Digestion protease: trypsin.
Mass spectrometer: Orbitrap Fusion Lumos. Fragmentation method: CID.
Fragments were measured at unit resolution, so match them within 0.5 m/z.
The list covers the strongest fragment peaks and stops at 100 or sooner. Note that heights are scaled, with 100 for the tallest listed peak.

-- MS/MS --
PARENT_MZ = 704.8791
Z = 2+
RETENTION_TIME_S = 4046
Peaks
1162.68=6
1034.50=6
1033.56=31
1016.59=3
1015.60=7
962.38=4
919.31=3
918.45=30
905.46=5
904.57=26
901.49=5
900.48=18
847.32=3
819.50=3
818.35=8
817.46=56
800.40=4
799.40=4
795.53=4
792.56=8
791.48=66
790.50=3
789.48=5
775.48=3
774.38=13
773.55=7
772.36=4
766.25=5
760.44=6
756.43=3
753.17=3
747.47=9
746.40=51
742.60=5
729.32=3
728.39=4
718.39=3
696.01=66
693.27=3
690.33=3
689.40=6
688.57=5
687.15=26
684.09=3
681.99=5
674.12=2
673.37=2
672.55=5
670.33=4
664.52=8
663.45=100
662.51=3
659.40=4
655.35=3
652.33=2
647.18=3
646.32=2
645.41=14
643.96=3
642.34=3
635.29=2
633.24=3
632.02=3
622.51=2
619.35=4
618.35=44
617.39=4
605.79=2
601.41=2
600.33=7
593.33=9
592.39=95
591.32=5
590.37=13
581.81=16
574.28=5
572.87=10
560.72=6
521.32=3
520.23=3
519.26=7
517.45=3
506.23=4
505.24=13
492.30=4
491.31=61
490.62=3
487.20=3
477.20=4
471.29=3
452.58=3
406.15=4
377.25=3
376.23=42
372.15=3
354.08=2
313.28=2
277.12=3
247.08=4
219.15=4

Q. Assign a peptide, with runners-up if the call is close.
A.
1) VFEELQATDK[+229.1629], 0.99

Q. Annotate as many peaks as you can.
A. [(219.15, "a2"), (247.08, "b2"), (376.23, "b3 or y1"), (487.20, "b4-H2O"), (491.31, "y2"), (492.30, "y2 isotope"), (505.24, "b4"), (506.23, "b4 isotope"), (572.87, "y8-H2O++"), (581.81, "y8++"), (590.37, "a5"), (592.39, "y3"), (593.33, "y3 isotope"), (600.33, "b5-H2O"), (601.41, "b5-H2O isotope"), (618.35, "b5"), (619.35, "b5 isotope"), (645.41, "y4-H2O"), (663.45, "y4"), (664.52, "y4 isotope"), (696.01, "p-H2O++"), (728.39, "b6-H2O"), (746.40, "b6"), (747.47, "b6 isotope"), (773.55, "y5-H2O"), (774.38, "y5-NH3"), (775.48, "y5-NH3 isotope"), (791.48, "y5"), (792.56, "y5 isotope"), (799.40, "b7-H2O"), (817.46, "b7"), (818.35, "b7 isotope"), (900.48, "b8-H2O"), (904.57, "y6"), (905.46, "y6 isotope"), (918.45, "b8"), (919.31, "b8 isotope"), (1033.56, "y7"), (1034.50, "y7 isotope"), (1162.68, "y8")]

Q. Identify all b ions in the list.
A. b2, b4, b5, b6, b7 and b8.